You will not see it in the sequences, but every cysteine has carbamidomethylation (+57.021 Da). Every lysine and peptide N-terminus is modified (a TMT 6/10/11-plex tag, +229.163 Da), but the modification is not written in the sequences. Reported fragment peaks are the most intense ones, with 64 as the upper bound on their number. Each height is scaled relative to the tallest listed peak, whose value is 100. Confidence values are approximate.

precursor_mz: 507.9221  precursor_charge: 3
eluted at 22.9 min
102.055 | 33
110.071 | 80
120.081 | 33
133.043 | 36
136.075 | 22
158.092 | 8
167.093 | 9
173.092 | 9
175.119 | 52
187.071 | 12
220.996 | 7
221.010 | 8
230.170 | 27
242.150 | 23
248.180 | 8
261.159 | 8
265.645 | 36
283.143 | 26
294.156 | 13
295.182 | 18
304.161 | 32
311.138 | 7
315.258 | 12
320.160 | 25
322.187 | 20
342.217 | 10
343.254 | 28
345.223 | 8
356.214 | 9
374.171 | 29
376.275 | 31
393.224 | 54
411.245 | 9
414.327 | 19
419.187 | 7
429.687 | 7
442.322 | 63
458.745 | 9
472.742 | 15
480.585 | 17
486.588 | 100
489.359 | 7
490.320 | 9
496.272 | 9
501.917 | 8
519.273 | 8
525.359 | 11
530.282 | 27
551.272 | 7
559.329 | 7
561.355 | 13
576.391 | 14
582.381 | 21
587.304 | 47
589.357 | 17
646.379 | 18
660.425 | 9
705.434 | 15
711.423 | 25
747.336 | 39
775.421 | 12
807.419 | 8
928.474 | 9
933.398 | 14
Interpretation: IVM(ox)GECGHAFR
Match confidence: very strong
Lower-ranked matches: none
Modified residues: oxidation on M3 | Mass error: +0.9 ppm | Intensity explained: 68% | Bond coverage: 10 of 10 | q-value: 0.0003 | Source protein: (Fe-S)-binding protein (DQK91_09065, A0A6P1ZGE9) | Protein positions: 277-287 | Organism: Oceanidesulfovibrio marinus
Matched peaks: 175.119 [y1], 322.187 [y2], 393.224 [y3], 530.282 [y4], 265.645 [y4++], 587.304 [y5], 294.156 [y5++], 747.336 [y6], 374.171 [y6++], 933.398 [y8], 343.254 [b1], 442.322 [b2], 589.357 [b3], 646.379 [b4], 775.421 [b5], 158.092 [y1-NH3], 429.687 [y7-H2O++], 525.359 [b3-CH4SO], 582.381 [b4-CH4SO], 711.423 [b5-CH4SO], 928.474 [b7-CH4SO], 315.258 [a1], 414.327 [a2], 486.588 [precursor-CH4SO+++], 501.917 [precursor-H2O+++], 187.071 [internal-GE], 102.055 [Imm-E], 110.071 [Imm-H], 120.081 [Imm-F], 133.043 [Imm-C(cam)], 230.170 [intact tag]

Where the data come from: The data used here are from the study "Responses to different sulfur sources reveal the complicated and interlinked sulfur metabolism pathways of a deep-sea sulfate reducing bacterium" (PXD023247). In terms of species, the sample is from Oceanidesulfovibrio marinus. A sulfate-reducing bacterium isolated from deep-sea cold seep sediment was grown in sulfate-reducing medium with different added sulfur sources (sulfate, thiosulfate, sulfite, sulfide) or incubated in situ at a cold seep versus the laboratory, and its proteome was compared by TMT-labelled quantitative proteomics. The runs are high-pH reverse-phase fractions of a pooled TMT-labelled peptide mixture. Proteins were proteolysed with trypsin. Run on Q Exactive Plus, fragmented with HCD.